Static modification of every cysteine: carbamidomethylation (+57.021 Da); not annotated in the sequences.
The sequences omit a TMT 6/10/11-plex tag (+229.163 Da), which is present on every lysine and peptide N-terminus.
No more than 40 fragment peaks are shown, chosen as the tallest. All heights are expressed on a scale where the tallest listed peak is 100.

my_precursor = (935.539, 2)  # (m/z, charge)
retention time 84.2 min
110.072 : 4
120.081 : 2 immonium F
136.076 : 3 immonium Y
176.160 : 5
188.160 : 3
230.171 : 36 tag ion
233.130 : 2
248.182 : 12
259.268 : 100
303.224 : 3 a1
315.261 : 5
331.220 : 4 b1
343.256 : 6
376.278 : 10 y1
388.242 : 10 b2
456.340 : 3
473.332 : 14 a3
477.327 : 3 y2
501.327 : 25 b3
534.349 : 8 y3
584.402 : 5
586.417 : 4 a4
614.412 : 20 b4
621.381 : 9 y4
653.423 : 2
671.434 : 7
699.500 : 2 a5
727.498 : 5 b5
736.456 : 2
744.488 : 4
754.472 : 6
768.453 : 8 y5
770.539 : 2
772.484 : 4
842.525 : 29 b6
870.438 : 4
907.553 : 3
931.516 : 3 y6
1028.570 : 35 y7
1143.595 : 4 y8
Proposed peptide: TGLLIDPYFSGTK (confidence 99%)
Modified residues: only the fixed ones
Elemental formula: C82[13C]8H142N16[15N]2O24
Cleavages seen: 12 of 12
Taxon: Bacillus subtilis
Precursor neutral mass: 1869.063 Da

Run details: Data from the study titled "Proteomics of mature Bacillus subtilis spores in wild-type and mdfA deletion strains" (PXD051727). Source organism: Bacillus subtilis PY79. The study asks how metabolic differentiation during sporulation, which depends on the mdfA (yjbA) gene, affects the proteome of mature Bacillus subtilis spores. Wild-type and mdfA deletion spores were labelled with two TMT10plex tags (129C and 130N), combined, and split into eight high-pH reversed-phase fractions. The protease here was trypsin. Instrument = Orbitrap Fusion.